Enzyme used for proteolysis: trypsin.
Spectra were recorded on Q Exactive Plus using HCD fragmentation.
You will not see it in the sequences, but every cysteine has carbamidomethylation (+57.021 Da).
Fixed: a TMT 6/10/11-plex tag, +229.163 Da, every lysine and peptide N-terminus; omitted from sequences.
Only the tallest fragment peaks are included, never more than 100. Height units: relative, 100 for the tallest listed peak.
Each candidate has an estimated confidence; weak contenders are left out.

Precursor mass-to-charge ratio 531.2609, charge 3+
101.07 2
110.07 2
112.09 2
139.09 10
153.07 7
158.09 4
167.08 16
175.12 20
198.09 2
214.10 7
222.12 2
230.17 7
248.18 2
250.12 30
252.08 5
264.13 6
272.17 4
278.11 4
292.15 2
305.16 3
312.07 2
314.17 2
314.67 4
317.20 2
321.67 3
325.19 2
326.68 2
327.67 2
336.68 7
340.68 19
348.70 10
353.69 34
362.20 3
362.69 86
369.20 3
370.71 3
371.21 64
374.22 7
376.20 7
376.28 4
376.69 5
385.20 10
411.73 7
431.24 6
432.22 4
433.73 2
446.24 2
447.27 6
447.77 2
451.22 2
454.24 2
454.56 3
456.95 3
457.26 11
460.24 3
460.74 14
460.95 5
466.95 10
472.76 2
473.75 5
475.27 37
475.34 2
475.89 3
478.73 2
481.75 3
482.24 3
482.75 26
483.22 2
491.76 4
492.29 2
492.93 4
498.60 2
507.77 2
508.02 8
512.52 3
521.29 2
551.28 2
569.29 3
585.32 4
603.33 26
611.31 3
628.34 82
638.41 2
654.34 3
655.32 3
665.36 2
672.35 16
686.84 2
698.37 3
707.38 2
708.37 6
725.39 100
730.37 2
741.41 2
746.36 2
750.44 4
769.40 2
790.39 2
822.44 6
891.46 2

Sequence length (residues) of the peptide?
Number of residues: 12.

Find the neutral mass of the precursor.
(m/z − 1.00728) × 3 = 1590.761 Da.

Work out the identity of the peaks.
101.07 [imm Q]; 112.09 [imm R-NH3]; 158.09 [y1-NH3]; 175.12 [y1]; 230.17 [tag ion]; 314.67 [y5++]; 317.20 [b1]; 325.19 [PVQ internal]; 374.22 [b2]; 411.73 [y7++]; 432.22 [y3]; 446.24 [y8-H3PO4++]; 447.27 [a3]; 457.26 [b3-H2O]; 475.27 [b3]; 498.60 [precursor-H3PO4+++]; 551.28 [PPVQE internal]; 585.32 [b4-H2O]; 603.33 [b4]; 611.31 [y5-NH3]; 628.34 [y5]; 672.35 [b5-H3PO4]; 707.38 [y6-H2O]; 708.37 [y6-NH3]; 725.39 [y6]; 769.40 [b6-H3PO4]; 822.44 [y7]; 891.46 [y8-H3PO4]

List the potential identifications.
SGTQS[+79.9663]PPPVQER
ID confidence: 0.99

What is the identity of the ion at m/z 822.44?
m/z 822.44 is y7: the last 7 residues (PPPVQER), charge 1+.

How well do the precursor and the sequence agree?
Error in ppm: +0.2 (calculated m/z 531.2608).

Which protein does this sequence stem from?
La-related protein 4B isoform X1 (larp4b, A0A8M9PU52), residues 1610 to 1621.

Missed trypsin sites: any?
No missed sites.